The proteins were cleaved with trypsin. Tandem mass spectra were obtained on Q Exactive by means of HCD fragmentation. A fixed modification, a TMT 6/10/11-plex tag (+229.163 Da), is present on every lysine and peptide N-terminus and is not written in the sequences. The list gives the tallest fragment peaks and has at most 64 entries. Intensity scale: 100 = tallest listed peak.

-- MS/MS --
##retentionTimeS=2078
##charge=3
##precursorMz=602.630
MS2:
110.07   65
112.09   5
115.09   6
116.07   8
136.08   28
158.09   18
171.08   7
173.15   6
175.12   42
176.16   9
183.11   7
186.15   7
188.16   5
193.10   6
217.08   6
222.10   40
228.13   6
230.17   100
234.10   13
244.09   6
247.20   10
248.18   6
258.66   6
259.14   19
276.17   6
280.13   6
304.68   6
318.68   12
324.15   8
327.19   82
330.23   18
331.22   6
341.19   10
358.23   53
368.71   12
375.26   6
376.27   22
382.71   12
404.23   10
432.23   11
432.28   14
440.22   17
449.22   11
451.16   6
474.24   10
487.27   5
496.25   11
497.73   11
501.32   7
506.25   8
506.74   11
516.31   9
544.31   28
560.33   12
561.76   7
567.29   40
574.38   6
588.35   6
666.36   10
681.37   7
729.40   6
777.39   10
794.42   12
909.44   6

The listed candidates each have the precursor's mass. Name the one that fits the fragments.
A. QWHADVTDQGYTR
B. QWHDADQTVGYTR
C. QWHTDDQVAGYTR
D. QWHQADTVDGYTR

QWHTDDQVAGYTR, listed as C. Matched b and y ions: 7 for A, 7 for B, 13 for C and 7 for D.

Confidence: 0.99
Explained peaks: 110.07 H immonium | 112.09 R-NH3 immonium | 136.08 Y immonium | 158.09 y1-NH3 | 175.12 y1 | 217.08 internal-TD | 228.13 internal-QV | 230.17 intact tag | 244.09 internal-DQ | 259.14 y2-NH3 | 276.17 y2 | 324.15 internal-WH | 330.23 a1 | 341.19 b3^2 | 358.23 b1 | 382.71 b4-H2O^2 | 440.22 b5-H2O^2 | 449.22 b5^2 | 496.25 y4 | 497.73 b6-H2O^2 | 506.74 b6^2 | 516.31 a2 | 544.31 b2 | 561.76 b7-H2O^2 | 567.29 y5 | 666.36 y6 | 681.37 b3 | 777.39 y7-NH3 | 794.42 y7 | 909.44 y8